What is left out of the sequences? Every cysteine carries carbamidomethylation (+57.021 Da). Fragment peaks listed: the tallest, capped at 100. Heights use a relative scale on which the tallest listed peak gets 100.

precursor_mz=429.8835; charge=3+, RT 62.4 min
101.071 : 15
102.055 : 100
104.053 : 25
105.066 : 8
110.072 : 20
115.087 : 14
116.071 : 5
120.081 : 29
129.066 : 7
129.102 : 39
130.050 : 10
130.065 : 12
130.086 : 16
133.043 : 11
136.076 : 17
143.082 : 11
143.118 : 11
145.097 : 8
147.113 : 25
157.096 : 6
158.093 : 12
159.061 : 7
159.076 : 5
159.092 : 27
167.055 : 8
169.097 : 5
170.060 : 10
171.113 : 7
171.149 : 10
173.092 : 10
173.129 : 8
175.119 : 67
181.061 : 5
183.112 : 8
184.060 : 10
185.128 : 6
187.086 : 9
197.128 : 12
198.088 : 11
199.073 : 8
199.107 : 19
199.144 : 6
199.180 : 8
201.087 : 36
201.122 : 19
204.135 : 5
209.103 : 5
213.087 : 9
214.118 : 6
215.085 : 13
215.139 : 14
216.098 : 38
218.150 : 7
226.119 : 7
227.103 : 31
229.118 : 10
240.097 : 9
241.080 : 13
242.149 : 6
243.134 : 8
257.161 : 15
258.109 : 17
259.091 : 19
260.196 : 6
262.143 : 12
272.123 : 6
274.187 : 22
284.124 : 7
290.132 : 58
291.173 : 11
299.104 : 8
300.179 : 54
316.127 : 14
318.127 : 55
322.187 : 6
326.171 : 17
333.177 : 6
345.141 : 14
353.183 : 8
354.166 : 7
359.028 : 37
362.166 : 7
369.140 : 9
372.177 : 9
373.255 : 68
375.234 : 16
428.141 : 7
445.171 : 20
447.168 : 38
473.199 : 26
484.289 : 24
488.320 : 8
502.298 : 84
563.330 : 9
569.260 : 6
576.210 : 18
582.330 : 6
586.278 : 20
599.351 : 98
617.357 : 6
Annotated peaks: 175.119 = y1 +R | 274.187 = y2 +V | 373.255 = y3 +V | 502.298 = y4 +E | 599.351 = y5 +P | 300.179 = y5^2 | 318.127 = b2 +MW | 447.168 = b3 +E | 576.210 = b4 +E | 158.093 = y1-NH3 | 257.161 = y2-NH3 | 484.289 = y4-H2O | 582.330 = y5-NH3 | 291.173 = y5-H2O^2 | 290.132 = a2 | 326.171 = PEV internal | 354.166 = EEL-H2O internal | 372.177 = EEL internal | 445.171 = WEE internal | 102.055 = Imm-E | 104.053 = Imm-M | 159.092 = Imm-W
Proposed peptides: {"MWEELPEVVR": 0.99}
Elemental formula: C58H90N14O17S; Calculated mass: 1286.6329 Da; Error: -3.3 ppm; Bonds covered: 8 of 9; Protein match: D-beta-hydroxybutyrate dehydrogenase, mitochondrial (BDH1, Q02338); Protein's organism: Homo sapiens

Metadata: Biological source: Homo sapiens. Conditions of this sample: material: liver tissue; method: LC-MS/MS, Q Exactive HF. Protease for the digest: trypsin. Fragmented using HCD.